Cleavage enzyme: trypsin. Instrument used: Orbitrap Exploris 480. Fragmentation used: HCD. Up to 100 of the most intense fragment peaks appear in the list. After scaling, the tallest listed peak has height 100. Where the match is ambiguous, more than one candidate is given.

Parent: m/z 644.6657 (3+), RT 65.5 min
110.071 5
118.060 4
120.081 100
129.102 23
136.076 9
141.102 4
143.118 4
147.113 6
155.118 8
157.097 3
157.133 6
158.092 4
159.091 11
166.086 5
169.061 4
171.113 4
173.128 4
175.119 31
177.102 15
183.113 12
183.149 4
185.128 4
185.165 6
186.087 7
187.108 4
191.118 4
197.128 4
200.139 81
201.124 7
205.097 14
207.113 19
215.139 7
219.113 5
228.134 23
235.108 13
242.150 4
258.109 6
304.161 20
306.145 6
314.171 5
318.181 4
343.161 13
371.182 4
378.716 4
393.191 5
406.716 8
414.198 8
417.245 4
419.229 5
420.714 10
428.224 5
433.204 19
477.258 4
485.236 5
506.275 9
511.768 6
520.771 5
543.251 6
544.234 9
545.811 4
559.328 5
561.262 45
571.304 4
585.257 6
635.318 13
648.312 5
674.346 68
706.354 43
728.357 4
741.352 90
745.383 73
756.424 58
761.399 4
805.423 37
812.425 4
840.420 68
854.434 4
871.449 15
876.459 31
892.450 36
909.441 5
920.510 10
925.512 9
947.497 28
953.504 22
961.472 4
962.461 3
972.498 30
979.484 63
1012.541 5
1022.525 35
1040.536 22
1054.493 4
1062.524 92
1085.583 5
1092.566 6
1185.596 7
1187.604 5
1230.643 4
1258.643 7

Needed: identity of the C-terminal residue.
Arginine, i.e. R.

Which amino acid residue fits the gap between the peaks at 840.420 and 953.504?
The match is leucine or isoleucine (L/I): gap 113.084, residue mass 113.084.

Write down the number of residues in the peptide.
17 residues long.

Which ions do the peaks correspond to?
175.119  y1
304.161  y2
433.204  y3
561.262  y4
674.346  y5
745.383  y6
892.450  y7
979.484  y8
1092.566  y9
157.097  b2
428.224  b4
741.352  b7
371.182  b7(2+)
840.420  b8
420.714  b8(2+)
953.504  b9
477.258  b9(2+)
1040.536  b10
520.771  b10(2+)
1187.604  b11
1258.643  b12
158.092  y1-17
543.251  y4-18
544.234  y4-17
728.357  y6-17
961.472  y8-18
962.461  y8-17
1022.525  b10-18
511.768  b10-18(2+)
129.102  a2
812.425  a8
925.512  a9
1012.541  a10
1230.643  a12
157.133  int AL-28
173.128  int LS-28
183.113  int LS-18
185.128  int AL
191.118  int FA-28
201.124  int LS
207.113  int SF-28
219.113  int FA
235.108  int SF
242.150  int LQ
258.109  int QE
306.145  int SFA
120.081  immonium F

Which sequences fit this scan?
{"GVDRPTDVLSFALQEER": "very high, 99%"}
Looks chimeric with: GFITDPLEIER (2+), giving b2 205.097, b3 318.181, y3 417.245, b4 419.229, y6 756.424, y7 871.449, y8 972.498, y9 1085.583